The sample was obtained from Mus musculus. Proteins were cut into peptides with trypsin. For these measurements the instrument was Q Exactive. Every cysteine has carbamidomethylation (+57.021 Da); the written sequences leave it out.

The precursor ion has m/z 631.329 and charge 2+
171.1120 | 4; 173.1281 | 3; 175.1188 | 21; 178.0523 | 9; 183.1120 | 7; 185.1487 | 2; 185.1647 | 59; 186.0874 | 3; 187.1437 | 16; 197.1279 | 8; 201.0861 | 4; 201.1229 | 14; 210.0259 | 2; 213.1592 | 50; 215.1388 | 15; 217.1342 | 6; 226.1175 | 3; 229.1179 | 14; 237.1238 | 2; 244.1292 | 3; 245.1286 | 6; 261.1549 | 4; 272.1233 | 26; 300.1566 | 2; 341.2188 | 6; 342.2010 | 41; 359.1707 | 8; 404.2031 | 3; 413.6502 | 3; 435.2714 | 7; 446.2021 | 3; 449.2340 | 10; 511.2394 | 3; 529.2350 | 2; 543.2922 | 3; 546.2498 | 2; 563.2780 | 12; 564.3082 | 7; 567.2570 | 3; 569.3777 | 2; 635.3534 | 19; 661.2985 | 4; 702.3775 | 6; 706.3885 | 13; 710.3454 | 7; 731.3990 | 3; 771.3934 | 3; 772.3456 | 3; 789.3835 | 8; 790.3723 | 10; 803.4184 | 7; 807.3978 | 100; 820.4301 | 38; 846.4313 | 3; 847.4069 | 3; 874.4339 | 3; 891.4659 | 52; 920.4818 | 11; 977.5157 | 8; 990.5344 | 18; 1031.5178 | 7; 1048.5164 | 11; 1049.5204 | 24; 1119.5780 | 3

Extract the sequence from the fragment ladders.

The uncharged mass of the precursor at m/z 631.329 (2+) is 1260.643 Da.

The y series is read from the C-terminus and starts from water plus a proton (19.018):
y1 175.1188: +156.1010 = R
y3 435.2714: +260.1526 = maybe F + L/I; order not shown
y4 564.3082: +129.0368 = E
y5 635.3534: +71.0452 = A
y6 706.3885: +71.0351 = A
y7 820.4301: +114.0416 = N
y8 891.4659: +71.0358 = A
y9 990.5344: +99.0685 = V
y10 1119.5780: +129.0436 = E
The gap from the last y ion to the whole peptide (MH+) is 142.07, which corresponds to possibly A + A

Combined: <gap 142.07>EVANAAE<gap 260.1526>R. These steps give only the mass of each gap.

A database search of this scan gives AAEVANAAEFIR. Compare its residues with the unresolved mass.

AA accounts for the 142.07 gap (calc. 142.074).
FI accounts for the 260.1526 gap (calc. 260.152).
The peptide's calculated mass is 1260.646 Da.

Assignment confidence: 99%
Assignments:
y1: 175.1188
a3: 244.1292
b3: 272.1233
internal AEV: 300.1566
y3: 435.2714
y4: 564.3082
y5: 635.3534
y6: 706.3885
y7: 820.4301
y8-NH3: 874.4339
y8: 891.4659
y9: 990.5344
y10: 1119.5780
Probable second peptide in the scan: IVEIPFNSTNK (2+, m/z 631.34): b2 213.1592, y2 261.1549, b3 342.2010, y4 449.2340, y5 563.2780, y6 710.3454, y7 807.3978, y8 920.4818, y9 1049.5204